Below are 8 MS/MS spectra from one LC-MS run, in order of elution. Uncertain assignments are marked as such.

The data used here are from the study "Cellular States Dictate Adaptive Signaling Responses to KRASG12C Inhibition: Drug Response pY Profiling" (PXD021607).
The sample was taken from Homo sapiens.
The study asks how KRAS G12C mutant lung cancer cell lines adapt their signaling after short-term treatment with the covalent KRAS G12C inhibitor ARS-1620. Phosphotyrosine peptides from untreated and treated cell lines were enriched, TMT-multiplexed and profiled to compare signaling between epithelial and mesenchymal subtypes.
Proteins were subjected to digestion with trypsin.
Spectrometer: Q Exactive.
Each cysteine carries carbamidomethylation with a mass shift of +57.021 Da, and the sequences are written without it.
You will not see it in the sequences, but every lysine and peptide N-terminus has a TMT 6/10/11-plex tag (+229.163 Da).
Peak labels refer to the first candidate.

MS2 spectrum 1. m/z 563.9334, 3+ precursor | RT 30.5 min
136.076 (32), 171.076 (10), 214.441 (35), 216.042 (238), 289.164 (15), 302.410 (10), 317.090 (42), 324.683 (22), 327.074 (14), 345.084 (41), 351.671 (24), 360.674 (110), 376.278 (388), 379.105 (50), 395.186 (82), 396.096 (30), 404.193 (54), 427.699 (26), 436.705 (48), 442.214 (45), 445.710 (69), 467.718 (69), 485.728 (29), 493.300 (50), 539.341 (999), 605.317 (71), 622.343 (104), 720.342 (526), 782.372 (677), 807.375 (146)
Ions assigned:
m/z 136.076: imm. Y
m/z 442.214: b2-NH3
m/z 720.342: b4
m/z 807.375: y8
Best candidate: DNNFYSVEIGDST - doubtful

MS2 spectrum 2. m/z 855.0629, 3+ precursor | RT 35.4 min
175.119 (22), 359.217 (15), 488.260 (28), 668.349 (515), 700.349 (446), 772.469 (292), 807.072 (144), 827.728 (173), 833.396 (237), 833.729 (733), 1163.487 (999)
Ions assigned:
m/z 175.119: y1
m/z 359.217: b1
m/z 488.260: b2
m/z 700.349: b7^2
m/z 833.396: precursor-CH4SO^3
m/z 833.729: precursor-CH4SO^3 M+1
m/z 1163.487: y9
Best candidate: EEYEM[Oxidation]KDPTNGY[Phospho]YNVR via the M+1 peak - doubtful; else EEYEM[Oxidation]KDPTNGYY[Phospho]NVR via the M+1 peak - doubtful
Too few site-determining ions to place the modification firmly.

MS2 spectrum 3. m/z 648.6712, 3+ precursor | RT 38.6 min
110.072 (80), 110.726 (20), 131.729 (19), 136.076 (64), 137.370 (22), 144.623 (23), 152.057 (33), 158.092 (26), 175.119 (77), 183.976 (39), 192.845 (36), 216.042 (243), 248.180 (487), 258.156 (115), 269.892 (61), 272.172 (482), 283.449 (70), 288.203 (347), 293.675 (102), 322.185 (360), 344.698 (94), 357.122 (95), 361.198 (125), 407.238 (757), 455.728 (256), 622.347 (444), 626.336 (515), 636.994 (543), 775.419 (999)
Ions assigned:
m/z 136.076: imm. Y
m/z 158.092: y1-NH3
m/z 175.119: y1
m/z 216.042: imm. Y(ph)
m/z 258.156: y4^2
m/z 272.172: y2
m/z 293.675: y5^2
m/z 322.185: y6^2
m/z 357.122: internal LY[Phospho]
m/z 407.238: y8^2
m/z 626.336: y6-NH3
m/z 775.419: b7
Best candidate: GGLGSSSLY[Phospho]GLGASRPR - tentative; else GGLGSSS[Phospho]LYGLGASRPR - doubtful; else GGLGS[Phospho]SSLYGLGASRPR - doubtful; else GGLGSS[Phospho]SLYGLGASRPR - doubtful
Too few site-determining ions to place the modification firmly.

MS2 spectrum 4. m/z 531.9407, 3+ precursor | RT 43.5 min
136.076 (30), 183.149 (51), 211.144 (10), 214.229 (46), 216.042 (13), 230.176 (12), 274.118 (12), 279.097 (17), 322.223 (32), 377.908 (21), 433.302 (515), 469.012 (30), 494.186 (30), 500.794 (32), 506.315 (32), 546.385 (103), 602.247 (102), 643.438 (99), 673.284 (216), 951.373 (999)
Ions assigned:
m/z 136.076: imm. Y
m/z 183.149: internal PI-CO
m/z 211.144: internal PI
m/z 216.042: imm. Y(ph)
m/z 279.097: internal YD
m/z 322.223: y4^2
m/z 433.302: y2
m/z 546.385: y3
m/z 602.247: b2
m/z 643.438: y4
m/z 673.284: b3
m/z 951.373: b5
Best candidate: Y[Phospho]EAYDPIGK - confident
Precursor mass error: +6.9 ppm | Share of listed intensity explained: 91% | Bond coverage: 5 of 8 | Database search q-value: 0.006 | Source protein: Kin of IRRE-like protein 1 (KIRREL1, Q96J84) | Termini: one end was not made by the enzyme | Stretches of unproven order: Y1-E2, Y4-D5, G8-K9

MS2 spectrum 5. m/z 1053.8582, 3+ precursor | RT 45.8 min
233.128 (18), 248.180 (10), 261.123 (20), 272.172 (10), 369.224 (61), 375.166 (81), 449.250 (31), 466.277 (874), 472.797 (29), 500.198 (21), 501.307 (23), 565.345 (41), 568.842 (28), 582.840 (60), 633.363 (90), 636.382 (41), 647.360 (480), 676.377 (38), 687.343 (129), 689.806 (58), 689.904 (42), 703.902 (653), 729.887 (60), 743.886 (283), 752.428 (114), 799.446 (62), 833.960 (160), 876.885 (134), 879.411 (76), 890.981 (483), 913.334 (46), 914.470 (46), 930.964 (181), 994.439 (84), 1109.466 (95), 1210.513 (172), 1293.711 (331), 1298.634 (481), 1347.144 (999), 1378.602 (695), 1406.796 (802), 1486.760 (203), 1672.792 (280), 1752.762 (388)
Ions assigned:
m/z 233.128: internal PY-CO
m/z 261.123: internal PY
m/z 272.172: y2
m/z 369.224: y3
m/z 375.166: internal PYN
m/z 449.250: y4-NH3
m/z 466.277: y4
m/z 472.797: b4^2
m/z 500.198: internal PATDD
m/z 501.307: b5^2
m/z 565.345: y5
m/z 582.840: b6^2
m/z 636.382: y6
m/z 647.360: b7^2
m/z 689.806: y12^2
m/z 703.902: b8^2
m/z 752.428: b9^2
m/z 833.960: b10^2
m/z 876.885: y15^2
m/z 879.411: y7
m/z 890.981: b11^2
m/z 994.439: y8
m/z 1109.466: y9
m/z 1210.513: y10
m/z 1293.711: b7
m/z 1347.144: b19^2
m/z 1378.602: y12
m/z 1406.796: b8
m/z 1752.762: y15
Best candidate: VKEEGYELPYNPATDDY[Phospho]AVPPPR via the M+1 peak - confident
Share of listed intensity explained: 78% | Bond coverage: 17 of 22 | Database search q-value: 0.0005 | Source protein: Docking protein 1 (DOK1, Q99704) | Stretches of unproven order: V1-E4, P12-A13, P22-R23

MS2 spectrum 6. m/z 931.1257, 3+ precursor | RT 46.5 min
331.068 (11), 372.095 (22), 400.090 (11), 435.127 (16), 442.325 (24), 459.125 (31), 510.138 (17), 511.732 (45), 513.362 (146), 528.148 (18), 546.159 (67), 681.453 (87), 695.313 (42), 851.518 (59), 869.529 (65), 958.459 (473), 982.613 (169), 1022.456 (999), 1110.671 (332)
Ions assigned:
m/z 331.068: internal SY[Phospho]
m/z 372.095: internal Y[Phospho]Q
m/z 442.325: b2
m/z 459.125: internal SY[Phospho]Q
m/z 511.732: y9^2
m/z 513.362: b3
m/z 546.159: internal QSSY[Phospho]
m/z 681.453: b5
m/z 695.313: y6
m/z 851.518: b7-H2O
m/z 869.529: b7
m/z 958.459: y9-CH4SO
m/z 982.613: b8
m/z 1022.456: y9
m/z 1110.671: b9
Best candidate: VLAPASTLQSSY[Phospho]QIPTENSM[Oxidation]TAR via the M+1 peak - leaning; else VLAPASTLQSS[Phospho]YQIPTENSM[Oxidation]TAR via the M+1 peak - doubtful; else VLAPASTLQS[Phospho]SYQIPTENSM[Oxidation]TAR via the M+1 peak - doubtful
Too few site-determining ions to place the modification firmly.
Source protein: Desmoglein-2 (DSG2, Q14126)

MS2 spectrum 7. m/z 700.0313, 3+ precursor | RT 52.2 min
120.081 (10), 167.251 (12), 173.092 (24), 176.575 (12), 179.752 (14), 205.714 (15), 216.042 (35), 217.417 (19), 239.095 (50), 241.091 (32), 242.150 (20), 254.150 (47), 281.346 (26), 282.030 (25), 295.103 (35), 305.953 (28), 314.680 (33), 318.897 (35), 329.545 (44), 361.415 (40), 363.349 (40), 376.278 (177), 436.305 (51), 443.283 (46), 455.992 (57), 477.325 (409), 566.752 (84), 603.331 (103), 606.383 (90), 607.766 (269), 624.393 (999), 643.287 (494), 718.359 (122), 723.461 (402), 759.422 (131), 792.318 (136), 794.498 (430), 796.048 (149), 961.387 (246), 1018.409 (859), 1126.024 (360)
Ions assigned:
m/z 120.081: imm. F
m/z 173.092: internal TA
m/z 216.042: imm. Y(ph)
m/z 242.150: internal AAV
m/z 376.278: y1
m/z 477.325: y2
m/z 603.331: b4
m/z 606.383: y3-H2O
m/z 624.393: y3
m/z 718.359: b5
m/z 723.461: y4
m/z 794.498: y5
m/z 961.387: b6
m/z 1018.409: b7
Best candidate: ANSTDY[Phospho]GLTAAVFTK via the M+1 peak - confident
Share of listed intensity explained: 63% | Bond coverage: 9 of 14 | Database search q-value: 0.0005 | Source protein: Retinaldehyde dehydrogenase 3 (ALDH1A3, P47895) | Stretches of unproven order: A1-T4, L8-A10

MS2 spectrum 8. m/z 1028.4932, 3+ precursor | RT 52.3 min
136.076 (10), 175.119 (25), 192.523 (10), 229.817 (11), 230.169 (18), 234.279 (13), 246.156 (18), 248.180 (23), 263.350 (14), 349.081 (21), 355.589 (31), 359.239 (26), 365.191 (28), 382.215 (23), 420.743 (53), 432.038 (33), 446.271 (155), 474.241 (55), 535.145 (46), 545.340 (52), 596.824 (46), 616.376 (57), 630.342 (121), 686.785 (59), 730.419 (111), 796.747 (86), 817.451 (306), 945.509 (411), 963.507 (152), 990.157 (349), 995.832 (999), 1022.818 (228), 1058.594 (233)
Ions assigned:
m/z 136.076: imm. Y
m/z 175.119: y1
m/z 230.169: tag ion
m/z 246.156: y2
m/z 359.239: y3
m/z 420.743: b5^2
m/z 446.271: y4
m/z 474.241: b2
m/z 545.340: y5
m/z 616.376: y6
m/z 630.342: b3
m/z 730.419: y7
m/z 817.451: y8
m/z 945.509: y9
m/z 1058.594: y10
Best candidate: EDRPISFY[Phospho]QLGS[Phospho]NQLQSNAVSLAR via the M+1 peak - tentative; else EDRPIS[Phospho]FY[Phospho]QLGSNQLQSNAVSLAR via the M+1 peak - doubtful; else EDRPIS[Phospho]FYQLGS[Phospho]NQLQSNAVSLAR via the M+1 peak - doubtful
Too few site-determining ions to place the modification firmly.
Source protein: Arf-GAP with SH3 domain, ANK repeat and PH domain-containing protein 2 (ASAP2, O43150)